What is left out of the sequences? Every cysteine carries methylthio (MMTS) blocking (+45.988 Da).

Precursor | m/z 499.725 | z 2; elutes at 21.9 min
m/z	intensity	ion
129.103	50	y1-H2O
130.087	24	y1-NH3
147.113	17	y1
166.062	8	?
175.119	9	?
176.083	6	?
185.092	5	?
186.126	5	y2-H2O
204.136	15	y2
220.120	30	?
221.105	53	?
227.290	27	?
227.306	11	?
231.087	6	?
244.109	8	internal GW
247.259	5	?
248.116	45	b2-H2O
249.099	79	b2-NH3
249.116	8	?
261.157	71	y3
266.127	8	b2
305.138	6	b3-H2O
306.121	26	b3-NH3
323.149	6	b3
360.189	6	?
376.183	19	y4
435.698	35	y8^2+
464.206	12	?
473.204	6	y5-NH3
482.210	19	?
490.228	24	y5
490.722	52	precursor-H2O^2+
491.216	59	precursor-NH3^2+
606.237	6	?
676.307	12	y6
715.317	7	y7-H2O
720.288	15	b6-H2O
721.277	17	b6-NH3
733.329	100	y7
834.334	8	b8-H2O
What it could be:
1) QHGWNDGGK (99%)
Mods: none; Elemental formula: C42H59N15O14; Cleavages seen: 8 of 8; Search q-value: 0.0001

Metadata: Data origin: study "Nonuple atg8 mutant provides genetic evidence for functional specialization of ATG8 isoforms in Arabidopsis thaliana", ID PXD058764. The sample was taken from Arabidopsis thaliana. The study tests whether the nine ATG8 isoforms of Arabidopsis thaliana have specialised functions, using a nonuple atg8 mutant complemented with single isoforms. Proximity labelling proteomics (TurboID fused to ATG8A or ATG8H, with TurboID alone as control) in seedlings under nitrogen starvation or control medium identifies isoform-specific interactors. Recorded for this sample: strain: Col-0; material: seedlings, 7-day-old; extract: streptavidin pull-down of biotinylated proteins, on-bead trypsin digest. Protease used: trypsin. Note that the data were acquired on Orbitrap Exploris 480 with HCD fragmentation.